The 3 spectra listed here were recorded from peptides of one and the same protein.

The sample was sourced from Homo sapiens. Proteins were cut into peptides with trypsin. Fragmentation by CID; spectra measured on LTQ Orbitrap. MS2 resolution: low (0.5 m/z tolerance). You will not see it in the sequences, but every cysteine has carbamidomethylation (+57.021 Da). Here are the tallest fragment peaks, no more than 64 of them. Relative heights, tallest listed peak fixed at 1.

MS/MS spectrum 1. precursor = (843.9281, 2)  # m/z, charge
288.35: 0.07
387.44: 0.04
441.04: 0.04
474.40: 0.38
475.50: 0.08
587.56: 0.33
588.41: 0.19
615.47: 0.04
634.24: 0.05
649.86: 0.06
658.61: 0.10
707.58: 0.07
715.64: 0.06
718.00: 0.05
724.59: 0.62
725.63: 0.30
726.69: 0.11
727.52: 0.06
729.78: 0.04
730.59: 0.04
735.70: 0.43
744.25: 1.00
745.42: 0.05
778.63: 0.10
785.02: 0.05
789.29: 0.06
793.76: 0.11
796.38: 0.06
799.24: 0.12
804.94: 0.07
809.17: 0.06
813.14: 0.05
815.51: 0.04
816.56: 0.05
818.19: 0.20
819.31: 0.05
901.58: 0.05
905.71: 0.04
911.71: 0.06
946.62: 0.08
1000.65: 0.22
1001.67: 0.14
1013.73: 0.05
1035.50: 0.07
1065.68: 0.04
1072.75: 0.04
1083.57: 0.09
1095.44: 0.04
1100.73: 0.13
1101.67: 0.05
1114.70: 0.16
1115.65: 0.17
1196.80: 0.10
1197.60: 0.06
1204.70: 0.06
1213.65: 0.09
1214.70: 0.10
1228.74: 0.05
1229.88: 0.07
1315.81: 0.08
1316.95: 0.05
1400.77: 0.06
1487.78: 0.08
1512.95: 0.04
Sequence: TVGNSNNYLHLSVLR (prob. 0.99)
Peak labels: y13 2+ (744.25); y6 (724.59); y4 (474.40); y5 (587.56); y6 M+1 (725.63); y8 (1000.65); y9 (1114.70); y8 M+1 (1001.67); b10 (1100.73); y14 2+ (793.76); y11 2+ (658.61); b11-NH3 (1196.80); b10-NH3 (1083.57); b11 (1213.65); y4 M+1 (475.50); b9-NH3 (946.62); y11 (1315.81); y2 (288.35); y6-NH3 (707.58); y12 2+ (715.64); b10 M+1 (1101.67); y11 M+1 (1316.95); y10 (1228.74); y3 (387.44); b14 (1512.95)

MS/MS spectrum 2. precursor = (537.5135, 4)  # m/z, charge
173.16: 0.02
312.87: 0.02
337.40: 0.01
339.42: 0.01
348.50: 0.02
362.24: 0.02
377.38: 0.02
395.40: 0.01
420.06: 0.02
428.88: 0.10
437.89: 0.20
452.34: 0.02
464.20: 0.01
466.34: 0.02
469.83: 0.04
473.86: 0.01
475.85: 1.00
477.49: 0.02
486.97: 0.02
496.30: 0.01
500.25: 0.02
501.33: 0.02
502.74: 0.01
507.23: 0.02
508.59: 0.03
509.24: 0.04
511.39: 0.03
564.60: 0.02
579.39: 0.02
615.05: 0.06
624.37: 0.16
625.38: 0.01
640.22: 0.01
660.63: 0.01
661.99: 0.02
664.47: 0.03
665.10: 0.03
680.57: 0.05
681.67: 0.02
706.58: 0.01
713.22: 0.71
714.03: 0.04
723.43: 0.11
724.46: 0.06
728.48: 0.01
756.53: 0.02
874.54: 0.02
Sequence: HDAQGDVPVTVTVHDFPGKK (prob. 0.99)
Peak labels: y13 3+ (475.85); y13 2+ (713.22); b6 (624.37); b7 (723.43); b7 M+1 (724.46); y11 2+ (615.05); b5 (509.24); y12 2+ (664.47); b4 (452.34); b6 M+1 (625.38)

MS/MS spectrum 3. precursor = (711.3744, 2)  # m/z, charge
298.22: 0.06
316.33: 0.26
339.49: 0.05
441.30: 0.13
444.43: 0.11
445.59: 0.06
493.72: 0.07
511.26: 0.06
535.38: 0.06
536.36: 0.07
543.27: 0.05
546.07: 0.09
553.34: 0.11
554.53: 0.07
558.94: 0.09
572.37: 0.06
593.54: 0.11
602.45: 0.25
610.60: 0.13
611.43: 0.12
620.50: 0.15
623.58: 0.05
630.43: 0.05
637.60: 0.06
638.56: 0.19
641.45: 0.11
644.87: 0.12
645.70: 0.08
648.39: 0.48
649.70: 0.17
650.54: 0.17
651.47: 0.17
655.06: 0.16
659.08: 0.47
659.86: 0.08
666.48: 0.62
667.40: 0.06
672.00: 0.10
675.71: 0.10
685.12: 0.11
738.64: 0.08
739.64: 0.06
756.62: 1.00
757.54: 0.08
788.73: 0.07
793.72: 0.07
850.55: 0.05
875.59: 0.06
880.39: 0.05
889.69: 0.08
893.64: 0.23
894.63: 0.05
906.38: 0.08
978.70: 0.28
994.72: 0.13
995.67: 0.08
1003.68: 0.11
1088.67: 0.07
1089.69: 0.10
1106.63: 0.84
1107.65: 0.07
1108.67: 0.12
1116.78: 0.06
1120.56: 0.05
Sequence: LSINTHPSQKPLS (prob. 0.99)
Peak labels: y7 (756.62); b10 (1106.63); b6 (666.48); b6-H2O (648.39); b12 2+ (659.08); b9 (978.70); y3 (316.33); b11 2+ or y11-H2O 2+ (602.45); y8 (893.64); y12 2+ (655.06); y9 (994.72); y10 (1108.67); y4 (444.43); y6-H2O (641.45); b10-NH3 (1089.69); y9 M+1 (995.67); y7 M+1 (757.54); b10-H2O (1088.67); b10 M+1 (1107.65); y5 (572.37); b6 M+1 (667.40); y3-H2O (298.22); y8-H2O (875.59); b8 (850.55); y8 M+1 (894.63)

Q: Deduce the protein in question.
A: Complement C3 (C3, P01024).